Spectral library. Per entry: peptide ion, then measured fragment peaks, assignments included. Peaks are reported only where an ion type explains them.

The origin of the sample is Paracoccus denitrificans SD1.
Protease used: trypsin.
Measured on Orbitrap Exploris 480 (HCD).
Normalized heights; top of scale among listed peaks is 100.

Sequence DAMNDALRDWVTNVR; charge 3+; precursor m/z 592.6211
- 159.076 = 51 = a2
- 159.091 = 14 = W immonium
- 175.119 = 11 = y1
- 187.071 = 26 = b2
- 246.091 = 3 = internal MN
- 388.228 = 2 = y3
- 489.277 = 18 = y4
- 523.280 = 6 = y8 2+
- 579.825 = 9 = y9 2+
- 588.346 = 10 = y5
- 615.342 = 43 = y10 2+
- 664.344 = 2 = y11-NH3 2+
- 672.855 = 32 = y11 2+
- 721.366 = 16 = y12-NH3 2+
- 729.875 = 100 = y12 2+
- 774.425 = 10 = y6
- 786.390 = 2 = y13-H2O 2+
- 786.884 = 9 = y13-NH3 2+
- 795.395 = 72 = y13 2+
- 889.452 = 6 = y7
- 1002.436 = 3 = b9
Match confidence: high, 99%